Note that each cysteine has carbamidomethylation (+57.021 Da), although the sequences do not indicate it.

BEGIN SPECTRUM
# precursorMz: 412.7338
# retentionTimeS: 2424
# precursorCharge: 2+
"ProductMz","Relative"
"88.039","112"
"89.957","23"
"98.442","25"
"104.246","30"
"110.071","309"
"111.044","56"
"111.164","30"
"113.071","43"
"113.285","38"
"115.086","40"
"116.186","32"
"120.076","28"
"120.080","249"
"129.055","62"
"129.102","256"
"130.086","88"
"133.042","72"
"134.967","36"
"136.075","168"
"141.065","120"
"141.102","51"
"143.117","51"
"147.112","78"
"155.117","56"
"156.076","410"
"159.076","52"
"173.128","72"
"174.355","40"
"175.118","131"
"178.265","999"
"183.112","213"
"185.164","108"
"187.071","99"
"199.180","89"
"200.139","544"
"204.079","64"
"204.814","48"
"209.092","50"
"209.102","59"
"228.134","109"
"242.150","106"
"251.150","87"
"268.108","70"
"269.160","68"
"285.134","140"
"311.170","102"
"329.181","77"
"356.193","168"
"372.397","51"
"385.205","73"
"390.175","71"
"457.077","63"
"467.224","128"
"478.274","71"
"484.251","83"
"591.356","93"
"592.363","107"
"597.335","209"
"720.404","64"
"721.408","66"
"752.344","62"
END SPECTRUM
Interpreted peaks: 156.076: y1 +H; 269.160: y2 +I; 356.193: y3 +S; 484.251: y4 +Q; 597.335: y5 +L; 228.134: b2 +NL; 251.150: y2-H2O; 467.224: y4-NH3; 200.139: a2; 311.170: int. LQS-H2O; 329.181: int. LQS; 110.071: imm H
Proposed peptide: NLLQSIH, very strong, 99%
Modifications: none; Molecular formula: C36H61N11O11; Backbone bonds with an ion: 5 of 6; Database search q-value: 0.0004; Protein: ERO1-like protein alpha (ERO1A, A0A096NV22); Protein positions: 462-468; Measured neutral mass: 823.453 Da; Residues whose order the peaks leave open: N1-L2

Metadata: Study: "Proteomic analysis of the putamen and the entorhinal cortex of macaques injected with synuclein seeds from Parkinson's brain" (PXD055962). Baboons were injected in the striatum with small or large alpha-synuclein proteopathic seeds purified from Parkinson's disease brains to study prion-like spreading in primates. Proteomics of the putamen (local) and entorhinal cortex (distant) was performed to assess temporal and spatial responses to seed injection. Putamen and entorhinal cortex patches lysed in RIPA; 5 µg protein short SDS-PAGE, in-gel trypsin digestion, peptide extraction; label-free LC-MS/MS on Orbitrap Fusion Lumos. Digestion protease: trypsin. Data were collected with HCD fragmentation on Orbitrap Fusion Lumos.